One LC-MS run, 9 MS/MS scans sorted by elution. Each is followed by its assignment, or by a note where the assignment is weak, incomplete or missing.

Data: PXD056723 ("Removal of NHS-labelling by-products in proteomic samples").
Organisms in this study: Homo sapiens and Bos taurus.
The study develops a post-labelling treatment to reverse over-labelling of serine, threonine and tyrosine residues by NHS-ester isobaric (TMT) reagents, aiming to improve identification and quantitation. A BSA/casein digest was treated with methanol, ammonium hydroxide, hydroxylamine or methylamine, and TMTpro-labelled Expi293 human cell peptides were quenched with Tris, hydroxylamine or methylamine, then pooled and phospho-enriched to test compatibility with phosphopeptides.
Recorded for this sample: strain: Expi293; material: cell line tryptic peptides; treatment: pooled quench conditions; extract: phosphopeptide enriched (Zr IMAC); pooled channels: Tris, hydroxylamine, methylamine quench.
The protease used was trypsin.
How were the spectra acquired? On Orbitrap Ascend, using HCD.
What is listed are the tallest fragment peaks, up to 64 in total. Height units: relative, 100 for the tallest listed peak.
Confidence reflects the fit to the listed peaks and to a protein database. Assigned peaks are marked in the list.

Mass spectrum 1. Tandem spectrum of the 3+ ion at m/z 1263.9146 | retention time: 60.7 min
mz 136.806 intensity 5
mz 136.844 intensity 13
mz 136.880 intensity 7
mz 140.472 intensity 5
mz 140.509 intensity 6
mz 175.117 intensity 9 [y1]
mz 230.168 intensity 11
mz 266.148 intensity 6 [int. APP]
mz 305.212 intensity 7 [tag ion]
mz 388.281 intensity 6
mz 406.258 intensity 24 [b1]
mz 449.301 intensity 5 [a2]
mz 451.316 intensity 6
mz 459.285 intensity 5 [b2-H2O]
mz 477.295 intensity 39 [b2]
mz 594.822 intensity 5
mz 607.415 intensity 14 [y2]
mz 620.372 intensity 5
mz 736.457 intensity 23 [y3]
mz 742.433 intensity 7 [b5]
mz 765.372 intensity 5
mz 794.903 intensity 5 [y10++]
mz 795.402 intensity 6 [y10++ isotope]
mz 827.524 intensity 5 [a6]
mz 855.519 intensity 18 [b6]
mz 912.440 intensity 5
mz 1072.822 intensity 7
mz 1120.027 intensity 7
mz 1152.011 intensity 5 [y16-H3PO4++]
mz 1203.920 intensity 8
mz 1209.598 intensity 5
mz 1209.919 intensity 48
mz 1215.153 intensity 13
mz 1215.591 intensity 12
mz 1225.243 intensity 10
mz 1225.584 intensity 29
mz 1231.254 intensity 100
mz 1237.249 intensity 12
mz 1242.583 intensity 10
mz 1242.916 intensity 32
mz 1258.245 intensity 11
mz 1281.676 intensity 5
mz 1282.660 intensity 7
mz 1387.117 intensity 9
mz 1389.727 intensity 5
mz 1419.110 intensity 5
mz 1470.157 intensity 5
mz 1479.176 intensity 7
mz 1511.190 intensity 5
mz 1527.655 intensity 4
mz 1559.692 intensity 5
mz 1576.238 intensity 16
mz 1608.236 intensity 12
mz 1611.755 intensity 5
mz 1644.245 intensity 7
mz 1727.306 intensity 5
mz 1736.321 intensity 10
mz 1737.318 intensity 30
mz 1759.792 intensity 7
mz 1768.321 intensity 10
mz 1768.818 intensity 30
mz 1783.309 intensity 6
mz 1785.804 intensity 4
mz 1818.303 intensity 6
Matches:
#1 (tmtpro)-TAPPALPTGYDS(ph)EEEEESRPM(ox)SYDEK(tmtpro)R isolated at M+1 (low, 55%)
#2 (tmtpro)-TAPPALPTGYDSEEEEESRPM(ox)S(ph)YDEK(tmtpro)R isolated at M+1 (very low, 10%)
#3 (tmtpro)-TAPPALPTGYDSEEEEES(ph)RPM(ox)SYDEK(tmtpro)R isolated at M+1 (very low, 10%)
#4 (tmtpro)-TAPPALPT(ph)GYDSEEEEESRPM(ox)SYDEK(tmtpro)R isolated at M+1 (very low, 5%)
The peaks do not settle the modification site.
Precursor neutral mass: 3788.722 Da (M+1 peak)

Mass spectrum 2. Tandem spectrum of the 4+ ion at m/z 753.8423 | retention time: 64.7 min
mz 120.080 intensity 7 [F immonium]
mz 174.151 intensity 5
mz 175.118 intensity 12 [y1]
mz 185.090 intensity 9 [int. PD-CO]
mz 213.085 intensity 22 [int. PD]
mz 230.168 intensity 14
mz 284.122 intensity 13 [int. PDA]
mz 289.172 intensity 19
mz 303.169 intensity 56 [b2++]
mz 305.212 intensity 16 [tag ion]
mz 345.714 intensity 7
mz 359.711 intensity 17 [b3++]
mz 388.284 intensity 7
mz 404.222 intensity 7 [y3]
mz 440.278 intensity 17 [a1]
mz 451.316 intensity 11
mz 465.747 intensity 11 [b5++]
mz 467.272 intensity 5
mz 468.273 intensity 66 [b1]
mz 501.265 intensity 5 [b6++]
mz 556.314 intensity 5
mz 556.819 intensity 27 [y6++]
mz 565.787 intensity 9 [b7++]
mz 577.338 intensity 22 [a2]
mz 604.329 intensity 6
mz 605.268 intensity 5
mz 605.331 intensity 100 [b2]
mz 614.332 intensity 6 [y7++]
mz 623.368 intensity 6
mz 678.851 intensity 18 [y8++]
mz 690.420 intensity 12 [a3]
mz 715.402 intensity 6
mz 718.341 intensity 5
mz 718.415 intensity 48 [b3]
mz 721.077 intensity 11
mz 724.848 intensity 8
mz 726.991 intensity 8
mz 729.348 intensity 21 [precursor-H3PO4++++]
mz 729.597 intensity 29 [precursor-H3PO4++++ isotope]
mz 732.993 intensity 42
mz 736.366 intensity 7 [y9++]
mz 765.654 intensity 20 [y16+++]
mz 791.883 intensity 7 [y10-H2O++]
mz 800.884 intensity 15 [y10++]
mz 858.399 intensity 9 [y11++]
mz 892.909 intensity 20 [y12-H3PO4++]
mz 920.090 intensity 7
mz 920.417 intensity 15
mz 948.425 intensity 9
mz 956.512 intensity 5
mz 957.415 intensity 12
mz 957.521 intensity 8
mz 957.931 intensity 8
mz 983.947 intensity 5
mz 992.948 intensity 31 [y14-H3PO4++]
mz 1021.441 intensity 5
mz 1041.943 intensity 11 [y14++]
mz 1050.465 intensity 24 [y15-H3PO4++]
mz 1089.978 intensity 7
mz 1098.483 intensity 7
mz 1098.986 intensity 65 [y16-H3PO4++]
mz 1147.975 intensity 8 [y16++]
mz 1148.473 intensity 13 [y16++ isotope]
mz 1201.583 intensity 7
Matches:
#1 (tmtpro)-YHLPDAES(ph)DEDEDFK(tmtpro)EQTR (high, 99%)
Intensity explained: 75%
Precursor neutral mass: 3011.340 Da

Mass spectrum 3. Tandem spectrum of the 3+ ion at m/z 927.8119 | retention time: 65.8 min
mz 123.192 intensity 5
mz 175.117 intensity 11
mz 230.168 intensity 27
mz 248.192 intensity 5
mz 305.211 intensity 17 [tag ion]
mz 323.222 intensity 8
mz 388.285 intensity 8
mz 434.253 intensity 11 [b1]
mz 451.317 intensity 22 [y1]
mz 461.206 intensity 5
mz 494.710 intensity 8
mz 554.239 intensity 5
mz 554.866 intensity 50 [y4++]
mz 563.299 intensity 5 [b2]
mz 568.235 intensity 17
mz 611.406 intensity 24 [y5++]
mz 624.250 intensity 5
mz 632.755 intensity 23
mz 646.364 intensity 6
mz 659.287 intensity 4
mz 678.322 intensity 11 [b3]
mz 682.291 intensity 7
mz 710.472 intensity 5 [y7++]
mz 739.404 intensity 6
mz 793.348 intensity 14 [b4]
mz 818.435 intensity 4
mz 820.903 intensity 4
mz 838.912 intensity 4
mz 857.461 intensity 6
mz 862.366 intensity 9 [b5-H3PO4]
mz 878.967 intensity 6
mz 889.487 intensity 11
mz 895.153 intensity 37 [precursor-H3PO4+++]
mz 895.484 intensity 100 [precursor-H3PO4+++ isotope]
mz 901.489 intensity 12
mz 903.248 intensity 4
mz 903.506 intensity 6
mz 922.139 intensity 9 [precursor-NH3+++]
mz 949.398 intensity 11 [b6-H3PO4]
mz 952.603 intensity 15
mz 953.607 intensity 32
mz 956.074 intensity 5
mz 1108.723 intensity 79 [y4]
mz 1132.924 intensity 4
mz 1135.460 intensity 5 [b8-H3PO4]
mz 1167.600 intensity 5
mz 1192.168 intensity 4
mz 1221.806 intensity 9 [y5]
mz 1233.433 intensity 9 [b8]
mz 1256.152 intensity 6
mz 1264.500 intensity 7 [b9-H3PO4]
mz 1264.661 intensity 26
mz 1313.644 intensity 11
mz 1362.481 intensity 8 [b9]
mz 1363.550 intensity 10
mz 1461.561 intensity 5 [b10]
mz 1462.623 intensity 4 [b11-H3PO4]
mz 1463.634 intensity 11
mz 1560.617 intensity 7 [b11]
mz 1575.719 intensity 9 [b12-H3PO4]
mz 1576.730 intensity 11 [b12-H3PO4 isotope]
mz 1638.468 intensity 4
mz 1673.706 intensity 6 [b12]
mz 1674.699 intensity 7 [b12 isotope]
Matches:
#1 (tmtpro)-EEDDS(ph)SGEEVVIPQK(tmtpro)K(tmtpro) (medium, 65%)
#2 (tmtpro)-EEDDSS(ph)GEEVVIPQK(tmtpro)K(tmtpro) (very low, 30%)
The peaks do not settle the modification site.
Source protein: Nucleolin (NCL, P19338)
Precursor neutral mass: 2780.414 Da

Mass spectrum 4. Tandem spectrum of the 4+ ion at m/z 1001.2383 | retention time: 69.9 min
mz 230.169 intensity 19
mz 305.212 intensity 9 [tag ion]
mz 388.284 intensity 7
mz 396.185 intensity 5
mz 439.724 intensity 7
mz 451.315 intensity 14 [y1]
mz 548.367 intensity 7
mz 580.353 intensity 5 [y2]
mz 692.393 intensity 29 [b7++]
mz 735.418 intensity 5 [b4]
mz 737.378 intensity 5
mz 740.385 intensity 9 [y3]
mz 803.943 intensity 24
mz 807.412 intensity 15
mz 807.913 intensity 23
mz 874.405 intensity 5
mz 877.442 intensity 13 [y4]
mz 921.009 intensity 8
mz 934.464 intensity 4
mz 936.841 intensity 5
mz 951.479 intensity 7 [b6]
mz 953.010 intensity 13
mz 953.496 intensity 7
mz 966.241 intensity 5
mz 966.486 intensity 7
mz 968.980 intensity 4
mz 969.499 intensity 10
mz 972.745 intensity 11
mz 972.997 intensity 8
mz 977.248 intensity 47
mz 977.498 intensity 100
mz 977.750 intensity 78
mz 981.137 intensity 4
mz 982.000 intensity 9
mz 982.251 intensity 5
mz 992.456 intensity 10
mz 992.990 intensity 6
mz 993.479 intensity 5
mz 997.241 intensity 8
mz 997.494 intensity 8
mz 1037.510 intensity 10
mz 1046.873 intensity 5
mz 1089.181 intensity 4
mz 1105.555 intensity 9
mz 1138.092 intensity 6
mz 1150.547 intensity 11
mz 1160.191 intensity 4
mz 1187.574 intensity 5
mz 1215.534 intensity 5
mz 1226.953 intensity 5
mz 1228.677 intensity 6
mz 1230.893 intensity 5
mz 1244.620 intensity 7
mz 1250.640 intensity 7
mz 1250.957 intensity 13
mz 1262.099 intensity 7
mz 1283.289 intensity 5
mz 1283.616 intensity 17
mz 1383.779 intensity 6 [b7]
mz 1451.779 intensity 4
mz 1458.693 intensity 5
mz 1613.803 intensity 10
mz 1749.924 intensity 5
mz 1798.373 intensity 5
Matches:
#1 (tmtpro)-TTVESEK(tmtpro)AGS(ph)PEAAETYPSSNVTVHC(cam)EK(tmtpro) isolated at M+1 (low, 45%)
#2 (tmtpro)-TTVESEK(tmtpro)AGSPEAAETY(ph)PSSNVTVHC(cam)EK(tmtpro) isolated at M+1 (very low, 15%)
#3 (tmtpro)-TTVESEK(tmtpro)AGSPEAAETYPS(ph)SNVTVHC(cam)EK(tmtpro) isolated at M+1 (very low, 5%)
#4 (tmtpro)-TTVESEK(tmtpro)AGS(ph)PEAAETYPSSN(deam)VTVHC(cam)EK(tmtpro) (very low, 5%)
Precursor neutral mass: 4000.924 Da (M+1 peak)

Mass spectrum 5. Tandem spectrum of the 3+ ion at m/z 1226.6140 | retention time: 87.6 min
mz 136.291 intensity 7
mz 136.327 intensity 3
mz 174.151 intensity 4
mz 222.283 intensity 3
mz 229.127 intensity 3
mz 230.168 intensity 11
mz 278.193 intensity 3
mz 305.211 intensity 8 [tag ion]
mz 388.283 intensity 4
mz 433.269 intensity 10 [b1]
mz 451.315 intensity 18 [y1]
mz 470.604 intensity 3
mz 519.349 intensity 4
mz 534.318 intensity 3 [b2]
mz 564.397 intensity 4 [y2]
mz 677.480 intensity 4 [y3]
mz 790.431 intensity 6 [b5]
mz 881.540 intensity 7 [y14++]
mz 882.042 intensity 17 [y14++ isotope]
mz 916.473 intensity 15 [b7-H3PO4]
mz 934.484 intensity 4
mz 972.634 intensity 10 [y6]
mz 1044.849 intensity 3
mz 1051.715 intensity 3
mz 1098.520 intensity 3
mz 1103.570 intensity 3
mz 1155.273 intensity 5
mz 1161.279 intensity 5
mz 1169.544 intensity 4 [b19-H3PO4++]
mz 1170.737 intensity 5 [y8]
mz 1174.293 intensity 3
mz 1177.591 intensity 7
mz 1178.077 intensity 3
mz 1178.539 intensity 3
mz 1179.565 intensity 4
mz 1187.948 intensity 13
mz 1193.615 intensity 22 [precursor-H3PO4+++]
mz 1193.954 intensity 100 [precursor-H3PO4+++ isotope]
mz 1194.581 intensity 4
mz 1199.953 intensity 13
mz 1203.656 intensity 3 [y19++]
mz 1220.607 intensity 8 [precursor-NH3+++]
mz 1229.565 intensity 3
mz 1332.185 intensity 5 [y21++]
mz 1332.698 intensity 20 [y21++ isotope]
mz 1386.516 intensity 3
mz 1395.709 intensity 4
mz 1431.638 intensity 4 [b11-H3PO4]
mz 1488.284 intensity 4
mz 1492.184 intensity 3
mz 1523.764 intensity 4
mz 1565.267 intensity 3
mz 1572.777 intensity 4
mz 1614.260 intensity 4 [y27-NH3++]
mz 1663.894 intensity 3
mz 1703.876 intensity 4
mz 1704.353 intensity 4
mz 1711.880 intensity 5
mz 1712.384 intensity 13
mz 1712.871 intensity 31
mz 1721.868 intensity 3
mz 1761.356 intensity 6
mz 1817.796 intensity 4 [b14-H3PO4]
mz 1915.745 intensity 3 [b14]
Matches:
#1 (tmtpro)-QTAGQGS(ph)PC(cam)EEQEEPRAPVAPTPPTLIK(tmtpro) isolated at M+1 (fairly high, 90%)
Intensity explained: 57%
Source protein: Histone-lysine N-methyltransferase 2D (KMT2D, O14686)
Precursor neutral mass: 3676.820 Da (M+1 peak)

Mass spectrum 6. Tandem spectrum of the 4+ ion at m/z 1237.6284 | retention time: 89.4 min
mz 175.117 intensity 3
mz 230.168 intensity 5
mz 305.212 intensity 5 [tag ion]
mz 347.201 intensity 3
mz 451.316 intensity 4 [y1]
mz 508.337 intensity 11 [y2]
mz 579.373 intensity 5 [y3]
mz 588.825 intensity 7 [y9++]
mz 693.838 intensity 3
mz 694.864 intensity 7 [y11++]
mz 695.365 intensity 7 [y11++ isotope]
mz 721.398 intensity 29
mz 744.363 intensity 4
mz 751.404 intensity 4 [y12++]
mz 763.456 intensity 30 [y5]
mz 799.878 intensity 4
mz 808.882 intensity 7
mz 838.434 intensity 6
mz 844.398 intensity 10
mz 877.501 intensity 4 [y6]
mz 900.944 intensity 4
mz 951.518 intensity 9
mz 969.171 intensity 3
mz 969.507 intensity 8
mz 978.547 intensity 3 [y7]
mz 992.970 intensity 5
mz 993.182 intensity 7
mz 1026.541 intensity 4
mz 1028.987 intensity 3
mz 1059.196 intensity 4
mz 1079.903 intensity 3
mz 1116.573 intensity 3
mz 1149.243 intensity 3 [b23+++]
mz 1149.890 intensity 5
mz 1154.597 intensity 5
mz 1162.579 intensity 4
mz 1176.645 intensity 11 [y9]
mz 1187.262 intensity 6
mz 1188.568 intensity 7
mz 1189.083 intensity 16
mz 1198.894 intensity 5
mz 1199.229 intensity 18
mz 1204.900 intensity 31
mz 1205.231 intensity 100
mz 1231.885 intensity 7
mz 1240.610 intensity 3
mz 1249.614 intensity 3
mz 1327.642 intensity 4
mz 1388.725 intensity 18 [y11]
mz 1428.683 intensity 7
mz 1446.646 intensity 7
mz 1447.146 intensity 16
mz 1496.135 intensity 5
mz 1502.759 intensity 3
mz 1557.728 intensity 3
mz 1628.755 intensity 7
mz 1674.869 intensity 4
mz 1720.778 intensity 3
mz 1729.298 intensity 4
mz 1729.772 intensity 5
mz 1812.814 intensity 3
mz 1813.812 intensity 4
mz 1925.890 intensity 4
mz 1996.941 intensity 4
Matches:
#1 (tmtpro)-K(tmtpro)YTLENK(tmtpro)EEGSLSDTEADAVS(ph)GQLPDPTTNPSAGK(tmtpro) isolated at M+1 (very low, 20%)
#2 (tmtpro)-K(tmtpro)YTLENK(tmtpro)EEGSLS(ph)DTEADAVSGQLPDPTTNPSAGK(tmtpro) isolated at M+1 (very low, 20%)
#3 (tmtpro)-K(tmtpro)YTLENK(tmtpro)EEGS(ph)LSDTEADAVSGQLPDPTTNPSAGK(tmtpro) isolated at M+1 (very low, 15%)
#4 (tmtpro)-K(tmtpro)Y(ph)TLENK(tmtpro)EEGSLSDTEADAVSGQLPDPTTNPSAGK(tmtpro) isolated at M+1 (very low, 15%)
The peaks do not settle the modification site.
Precursor neutral mass: 4946.484 Da (M+1 peak)

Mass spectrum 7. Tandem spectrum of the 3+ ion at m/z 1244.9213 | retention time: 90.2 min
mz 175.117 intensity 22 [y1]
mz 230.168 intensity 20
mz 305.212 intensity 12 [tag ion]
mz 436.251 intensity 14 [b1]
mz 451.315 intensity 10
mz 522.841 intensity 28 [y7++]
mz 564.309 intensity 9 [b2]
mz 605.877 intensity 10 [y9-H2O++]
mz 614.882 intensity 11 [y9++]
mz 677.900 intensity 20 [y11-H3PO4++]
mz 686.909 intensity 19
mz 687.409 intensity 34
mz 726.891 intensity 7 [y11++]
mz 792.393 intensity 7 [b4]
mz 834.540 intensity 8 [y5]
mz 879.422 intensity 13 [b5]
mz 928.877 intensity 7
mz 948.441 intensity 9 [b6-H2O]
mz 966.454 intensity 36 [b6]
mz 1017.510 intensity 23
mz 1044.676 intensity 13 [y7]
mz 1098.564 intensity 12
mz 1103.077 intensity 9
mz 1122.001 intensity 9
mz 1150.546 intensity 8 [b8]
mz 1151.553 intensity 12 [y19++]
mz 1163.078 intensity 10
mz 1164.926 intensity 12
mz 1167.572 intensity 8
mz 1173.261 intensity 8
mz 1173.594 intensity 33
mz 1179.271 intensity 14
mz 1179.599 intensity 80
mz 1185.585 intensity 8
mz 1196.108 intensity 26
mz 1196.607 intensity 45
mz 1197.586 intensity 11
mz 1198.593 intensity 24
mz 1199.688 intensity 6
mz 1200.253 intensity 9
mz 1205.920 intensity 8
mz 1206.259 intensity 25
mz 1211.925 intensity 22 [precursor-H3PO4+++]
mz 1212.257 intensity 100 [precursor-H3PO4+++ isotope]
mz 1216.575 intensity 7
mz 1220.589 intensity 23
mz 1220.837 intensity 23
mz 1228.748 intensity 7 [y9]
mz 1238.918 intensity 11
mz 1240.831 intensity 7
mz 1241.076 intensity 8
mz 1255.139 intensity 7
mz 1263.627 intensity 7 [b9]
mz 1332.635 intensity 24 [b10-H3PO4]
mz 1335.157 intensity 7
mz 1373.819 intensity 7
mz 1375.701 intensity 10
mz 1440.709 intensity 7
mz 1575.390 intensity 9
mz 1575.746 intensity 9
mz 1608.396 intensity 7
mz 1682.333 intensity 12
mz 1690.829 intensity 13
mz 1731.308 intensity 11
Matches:
#1 (tmtpro)-MQNNSSPSIS(ph)PNTSFTSDGS(ph)PSPLGGIK(tmtpro)R isolated at M+1 (medium, 75%)
Precursor neutral mass: 3731.742 Da (M+1 peak)

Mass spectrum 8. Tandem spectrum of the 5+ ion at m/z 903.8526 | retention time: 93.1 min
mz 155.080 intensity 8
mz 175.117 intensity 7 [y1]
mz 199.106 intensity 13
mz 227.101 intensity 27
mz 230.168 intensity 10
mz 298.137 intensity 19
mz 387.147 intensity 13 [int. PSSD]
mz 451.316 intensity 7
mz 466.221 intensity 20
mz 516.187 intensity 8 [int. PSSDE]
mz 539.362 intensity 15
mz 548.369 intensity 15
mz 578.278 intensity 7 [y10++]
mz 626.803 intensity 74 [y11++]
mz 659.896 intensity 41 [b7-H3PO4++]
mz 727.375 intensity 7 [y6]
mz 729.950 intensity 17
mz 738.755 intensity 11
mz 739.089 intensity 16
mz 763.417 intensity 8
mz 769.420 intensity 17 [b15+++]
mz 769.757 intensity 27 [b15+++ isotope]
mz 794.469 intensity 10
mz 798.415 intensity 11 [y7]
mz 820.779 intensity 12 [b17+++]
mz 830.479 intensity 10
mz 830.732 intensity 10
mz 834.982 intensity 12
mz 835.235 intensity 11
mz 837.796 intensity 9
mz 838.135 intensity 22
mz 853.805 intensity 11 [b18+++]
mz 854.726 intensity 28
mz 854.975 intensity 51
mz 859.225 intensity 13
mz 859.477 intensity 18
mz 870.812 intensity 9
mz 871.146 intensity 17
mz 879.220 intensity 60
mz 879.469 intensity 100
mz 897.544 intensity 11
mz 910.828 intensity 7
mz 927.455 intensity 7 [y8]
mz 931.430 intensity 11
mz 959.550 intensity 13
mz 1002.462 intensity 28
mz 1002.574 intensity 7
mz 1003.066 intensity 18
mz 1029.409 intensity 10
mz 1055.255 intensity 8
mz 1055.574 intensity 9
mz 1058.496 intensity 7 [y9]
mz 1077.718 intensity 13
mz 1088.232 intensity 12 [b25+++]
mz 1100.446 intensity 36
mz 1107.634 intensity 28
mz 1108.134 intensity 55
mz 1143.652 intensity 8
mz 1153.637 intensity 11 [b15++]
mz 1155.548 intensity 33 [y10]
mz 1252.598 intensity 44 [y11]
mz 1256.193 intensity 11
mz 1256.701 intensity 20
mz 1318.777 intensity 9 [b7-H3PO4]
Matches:
#1 (tmtpro)-NS(ph)PVTK(tmtpro)TPPRDLPTIPGVTSPSSDEPPMEASQSHLR isolated at M+1 (medium, 80%)
#2 (tmtpro)-NSPVTK(tmtpro)T(ph)PPRDLPTIPGVTSPSSDEPPMEASQSHLR isolated at M+1 (very low, 10%)
The peaks do not settle the modification site.
Source protein: Eukaryotic translation initiation factor 4E-binding protein 1 (EIF4EBP1, Q13541)
Precursor neutral mass: 4514.227 Da (M+1 peak)

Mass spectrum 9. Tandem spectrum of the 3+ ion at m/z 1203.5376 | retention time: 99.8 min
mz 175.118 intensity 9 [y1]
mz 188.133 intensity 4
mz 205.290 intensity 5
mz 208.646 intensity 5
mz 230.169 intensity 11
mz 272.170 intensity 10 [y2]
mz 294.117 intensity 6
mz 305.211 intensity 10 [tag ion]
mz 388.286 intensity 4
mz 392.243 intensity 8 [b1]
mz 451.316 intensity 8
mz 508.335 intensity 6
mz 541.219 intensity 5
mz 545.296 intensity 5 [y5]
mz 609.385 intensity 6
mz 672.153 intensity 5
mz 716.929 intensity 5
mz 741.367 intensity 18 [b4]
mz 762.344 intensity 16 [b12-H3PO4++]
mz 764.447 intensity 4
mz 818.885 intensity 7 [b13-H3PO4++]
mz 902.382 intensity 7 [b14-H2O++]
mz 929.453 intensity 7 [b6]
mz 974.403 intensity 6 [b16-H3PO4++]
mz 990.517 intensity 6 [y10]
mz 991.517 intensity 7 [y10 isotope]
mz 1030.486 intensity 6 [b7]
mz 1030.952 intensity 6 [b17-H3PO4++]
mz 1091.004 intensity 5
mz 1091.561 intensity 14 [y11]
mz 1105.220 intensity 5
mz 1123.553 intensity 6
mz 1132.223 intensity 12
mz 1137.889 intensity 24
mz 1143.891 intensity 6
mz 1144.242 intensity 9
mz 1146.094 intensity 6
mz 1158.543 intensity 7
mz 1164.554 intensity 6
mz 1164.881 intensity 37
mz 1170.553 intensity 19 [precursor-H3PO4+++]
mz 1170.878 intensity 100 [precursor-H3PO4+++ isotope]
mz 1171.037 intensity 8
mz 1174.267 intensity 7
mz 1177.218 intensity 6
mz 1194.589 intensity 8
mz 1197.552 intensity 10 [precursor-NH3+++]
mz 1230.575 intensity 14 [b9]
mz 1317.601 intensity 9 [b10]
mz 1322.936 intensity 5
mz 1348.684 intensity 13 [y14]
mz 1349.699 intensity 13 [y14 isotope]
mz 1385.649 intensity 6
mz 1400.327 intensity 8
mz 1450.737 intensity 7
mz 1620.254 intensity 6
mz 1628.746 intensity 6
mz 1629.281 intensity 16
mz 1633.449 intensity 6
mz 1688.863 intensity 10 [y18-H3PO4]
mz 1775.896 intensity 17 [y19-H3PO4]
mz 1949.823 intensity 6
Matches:
#1 (tmtpro)-SSFDSTTAESHS(ph)LSGS(ph)LTGSLTGSTLSSVSPR isolated at M+1 (low, 55%)
#2 (tmtpro)-SSFDSTTAESHS(ph)LS(ph)GSLTGSLTGSTLSSVSPR isolated at M+1 (low, 40%)
The peaks do not settle the modification site.
Source protein: 5'-AMP-activated protein kinase catalytic subunit alpha-2 (PRKAA2, P54646)
Precursor neutral mass: 3607.591 Da (M+1 peak)